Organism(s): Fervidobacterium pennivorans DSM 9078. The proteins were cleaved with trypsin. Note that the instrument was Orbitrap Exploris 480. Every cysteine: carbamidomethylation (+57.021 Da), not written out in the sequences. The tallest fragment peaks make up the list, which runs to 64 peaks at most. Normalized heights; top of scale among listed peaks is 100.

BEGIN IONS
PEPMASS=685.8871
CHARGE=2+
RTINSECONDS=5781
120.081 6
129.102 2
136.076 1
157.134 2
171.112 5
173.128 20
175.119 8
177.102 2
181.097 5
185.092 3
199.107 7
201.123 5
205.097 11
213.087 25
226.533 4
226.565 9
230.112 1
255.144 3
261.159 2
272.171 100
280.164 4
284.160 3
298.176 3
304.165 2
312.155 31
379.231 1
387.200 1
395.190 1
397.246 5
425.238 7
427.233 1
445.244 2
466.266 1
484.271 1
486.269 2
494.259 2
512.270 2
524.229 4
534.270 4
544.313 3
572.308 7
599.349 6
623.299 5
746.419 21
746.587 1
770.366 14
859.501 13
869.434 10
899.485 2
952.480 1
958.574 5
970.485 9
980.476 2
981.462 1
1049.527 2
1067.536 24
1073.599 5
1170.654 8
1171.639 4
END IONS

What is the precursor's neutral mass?
First m/z − 1.00728, then × 2: 1369.760 Da.

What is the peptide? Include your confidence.
1) SLPDVIFIVDPR	almost certain

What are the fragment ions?
m/z 175.119: y1
m/z 272.171: y2
m/z 387.200: y3
m/z 486.269: y4
m/z 599.349: y5
m/z 746.419: y6
m/z 859.501: y7
m/z 958.574: y8
m/z 1073.599: y9
m/z 1170.654: y10
m/z 201.123: b2
m/z 298.176: b3
m/z 512.270: b5
m/z 255.144: y2-NH3
m/z 280.164: b3-H2O
m/z 395.190: b4-H2O
m/z 494.259: b5-H2O
m/z 173.128: a2
m/z 185.092: int. PD-CO
m/z 213.087: int. PD
m/z 261.159: int. IF
m/z 312.155: int. PDV
m/z 425.238: int. LPDV
m/z 572.308: int. PDVIF
m/z 120.081: Imm-F

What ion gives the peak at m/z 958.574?
The peak at m/z 958.574 is y8: the last 8 residues (VIFIVDPR), charge 1+.